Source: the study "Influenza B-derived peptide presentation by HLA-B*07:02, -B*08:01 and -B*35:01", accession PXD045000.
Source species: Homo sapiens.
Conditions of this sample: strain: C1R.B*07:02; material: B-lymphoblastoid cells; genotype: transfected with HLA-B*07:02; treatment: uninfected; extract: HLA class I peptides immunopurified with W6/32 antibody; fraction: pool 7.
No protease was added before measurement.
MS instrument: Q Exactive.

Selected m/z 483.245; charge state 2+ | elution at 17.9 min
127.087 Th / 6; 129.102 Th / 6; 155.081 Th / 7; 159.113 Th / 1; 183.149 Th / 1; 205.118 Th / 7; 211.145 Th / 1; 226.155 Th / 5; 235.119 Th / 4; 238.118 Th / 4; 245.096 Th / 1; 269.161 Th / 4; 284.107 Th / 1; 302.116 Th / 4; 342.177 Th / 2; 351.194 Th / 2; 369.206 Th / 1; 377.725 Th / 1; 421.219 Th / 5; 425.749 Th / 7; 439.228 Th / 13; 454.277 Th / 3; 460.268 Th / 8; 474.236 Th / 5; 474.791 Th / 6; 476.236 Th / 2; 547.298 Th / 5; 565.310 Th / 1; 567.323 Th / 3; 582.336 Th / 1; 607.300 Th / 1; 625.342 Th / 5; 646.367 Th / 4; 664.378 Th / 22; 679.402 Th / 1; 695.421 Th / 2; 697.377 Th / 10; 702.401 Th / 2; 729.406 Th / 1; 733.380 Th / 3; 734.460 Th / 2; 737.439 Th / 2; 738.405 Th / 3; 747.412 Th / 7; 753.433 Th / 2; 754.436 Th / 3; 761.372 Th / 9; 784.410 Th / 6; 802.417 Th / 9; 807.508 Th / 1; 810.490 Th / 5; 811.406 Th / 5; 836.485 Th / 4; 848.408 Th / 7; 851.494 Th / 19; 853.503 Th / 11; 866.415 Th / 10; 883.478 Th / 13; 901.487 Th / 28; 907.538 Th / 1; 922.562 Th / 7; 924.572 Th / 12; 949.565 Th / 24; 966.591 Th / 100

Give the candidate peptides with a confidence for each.
GPM(ox)PKPHSV [99%]

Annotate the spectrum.
y2 205.118 | y3 342.177 | y4 439.228 | y5 567.323 | y6 664.378 | y7 811.406 | b2 155.081 | b3 302.116 | b7 761.372 | b8 848.408 | y4-H2O 421.219 | y6-H2O 646.367 | y7-CH4SO 747.412 | b3-CH4SO 238.118 | b3-H2O 284.107 | b7-CH4SO 697.377 | b8-CH4SO 784.410 | a2 127.087 | a7 733.380 | p-H2O(2+) 474.236 | internal-PKPH 460.268 | internal-PKPHS 547.298